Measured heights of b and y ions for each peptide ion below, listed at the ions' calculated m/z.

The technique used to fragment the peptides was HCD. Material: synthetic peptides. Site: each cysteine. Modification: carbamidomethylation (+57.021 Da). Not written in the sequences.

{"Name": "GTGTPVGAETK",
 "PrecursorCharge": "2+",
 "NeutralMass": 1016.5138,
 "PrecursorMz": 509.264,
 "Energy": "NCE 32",
 "mz_array": [147.113,159.076,216.098,248.160,317.146,351.195,377.203,401.719,448.240,505.262,604.330,701.383,802.430,859.452],
 "intensity_array": [0.05,0.23,0.02,0.09,0.14,0.37,0.04,0.03,0.03,0.27,0.11,1.00,0.04,0.15],
 "ann": ["y1","b2","b3","y2","b4","y7++","y3","y8++","y4","y5","y6","y7","y8","y9"]}

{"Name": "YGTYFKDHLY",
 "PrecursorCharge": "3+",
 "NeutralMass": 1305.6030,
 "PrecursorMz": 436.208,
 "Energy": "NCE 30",
 "mz_array": [182.081,221.092,295.165,322.140,411.711,432.224,493.243,506.730,543.766,547.251,563.272,572.277,675.346,822.414,985.478,1012.452],
 "intensity_array": [0.73,0.30,0.46,0.25,0.40,0.20,0.60,0.12,0.19,0.23,0.40,1.00,0.46,0.73,0.29,0.05],
 "ann": ["y1","b2","y2","b3","y6++","y3","y7++","b8++","y8++","y4","b9++","y9++","y5","y6","y7","b8"]}

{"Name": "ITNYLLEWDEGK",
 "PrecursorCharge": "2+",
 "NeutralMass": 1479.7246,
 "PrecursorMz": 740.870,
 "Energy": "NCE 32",
 "mz_array": [147.113,204.134,215.139,329.182,333.177,448.204,492.245,605.329,634.283,763.326,876.410,989.494,1152.557,1266.600,1367.648],
 "intensity_array": [0.23,0.31,0.42,0.34,0.28,0.38,0.31,0.12,0.56,0.58,1.00,0.63,0.30,0.28,0.19],
 "ann": ["y1","y2","b2","b3","y3","y4","b4","b5","y5","y6","y7","y8","y9","y10","y11"]}

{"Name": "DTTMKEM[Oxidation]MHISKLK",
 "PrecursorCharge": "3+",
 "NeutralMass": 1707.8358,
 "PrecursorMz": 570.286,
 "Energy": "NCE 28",
 "mz_array": [147.113,217.082,260.197,318.130,363.237,475.324,561.225,566.796,588.408,630.844,696.364,725.330,746.888,781.872],
 "intensity_array": [1.00,0.61,0.17,0.13,0.22,0.30,0.17,0.26,0.39,0.74,0.83,0.22,0.96,0.35],
 "ann": ["y1","b2","y2","b3","y6++","y4","b9++","y9++","y5","y10++","y11++","b12++","y12++","b13++"]}